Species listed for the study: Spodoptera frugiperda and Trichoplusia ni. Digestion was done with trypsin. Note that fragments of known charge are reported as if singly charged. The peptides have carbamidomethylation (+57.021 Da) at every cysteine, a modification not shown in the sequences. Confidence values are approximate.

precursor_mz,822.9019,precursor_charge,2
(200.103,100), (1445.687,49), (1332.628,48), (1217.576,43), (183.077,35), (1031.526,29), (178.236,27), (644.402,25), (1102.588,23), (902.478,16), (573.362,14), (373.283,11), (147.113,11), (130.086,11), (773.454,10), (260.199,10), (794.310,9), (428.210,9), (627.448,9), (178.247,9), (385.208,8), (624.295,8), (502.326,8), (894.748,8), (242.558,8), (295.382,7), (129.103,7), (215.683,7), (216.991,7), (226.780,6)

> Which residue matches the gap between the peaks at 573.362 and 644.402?
Gap: 71.040 | Match: alanine (A) | Residue mass: 71.037

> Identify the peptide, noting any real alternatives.
AQLDDAEEEAAELLK
Estimated confidence: 99%

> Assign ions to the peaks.
y1 at 147.113 | y2 at 260.199 | y3 at 373.283 | y4 at 502.326 | y5 at 573.362 | y6 at 644.402 | y7 at 773.454 | y8 at 902.478 | y9 at 1031.526 | y11 at 1217.576 | y12 at 1332.628 | y13 at 1445.687 | b2 at 200.103 | b4 at 428.210 | y1-H2O at 129.103 | y1-NH3 at 130.086 | b2-NH3 at 183.077 | int(AAEL) at 385.208

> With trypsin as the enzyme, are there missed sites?
Zero missed sites.

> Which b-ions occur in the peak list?
b2 and b4.

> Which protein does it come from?
Unconventional myosin-XVIIIa isoform X1 (LOC118274585, A0A9R0EVQ0, Spodoptera frugiperda), residues 1907 to 1921; the same sequence is also encoded elsewhere (other genes: 2).

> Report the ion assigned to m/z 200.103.
Peak m/z 200.103 -> b2: the first 2 residues (AQ), charge 1+.